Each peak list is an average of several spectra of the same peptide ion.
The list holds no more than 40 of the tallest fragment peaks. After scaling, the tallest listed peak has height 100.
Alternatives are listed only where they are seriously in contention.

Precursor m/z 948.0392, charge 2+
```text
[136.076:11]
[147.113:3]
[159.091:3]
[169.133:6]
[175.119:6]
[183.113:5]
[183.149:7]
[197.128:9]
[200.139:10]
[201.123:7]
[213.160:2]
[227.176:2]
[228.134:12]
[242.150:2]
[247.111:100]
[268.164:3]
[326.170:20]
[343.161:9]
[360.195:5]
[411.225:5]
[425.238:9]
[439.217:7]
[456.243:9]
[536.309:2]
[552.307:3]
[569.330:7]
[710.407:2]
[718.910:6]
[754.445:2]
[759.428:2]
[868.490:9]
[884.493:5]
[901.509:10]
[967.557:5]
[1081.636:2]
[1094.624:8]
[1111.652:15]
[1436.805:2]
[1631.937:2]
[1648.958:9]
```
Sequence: QVDILGKFPLPVEVIPM [0.99]
Modified residues: none
Theoretical neutral mass: 1894.0638 Da
Share of listed intensity explained: 79%
Bonds covered: 10 of 16
Source protein: Ribose-5-phosphate isomerase A (rpiA, P0A7Z0)
Protein's organism: Escherichia coli
Peak assignments:
169.133: int(PV-CO)
197.128: int(PV)
200.139: a2+
213.160: int(VI)
227.176: int(IL)
228.134: b2+
247.111: y2+
326.170: int(PVE)
343.161: b3+
360.195: y3+
425.238: int(PVEV)
439.217: b4-NH3+
456.243: b4+
536.309: int(PLPVE)
552.307: b5-NH3+
569.330: b5+
718.910: b13++
754.445: b7+
884.493: b8-NH3+
901.509: b8+
1094.624: b10-NH3+
1111.652: b10+
1436.805: b13+
1631.937: b15-NH3+
1648.958: b15+

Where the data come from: Source species: Escherichia coli. Fragmented using HCD.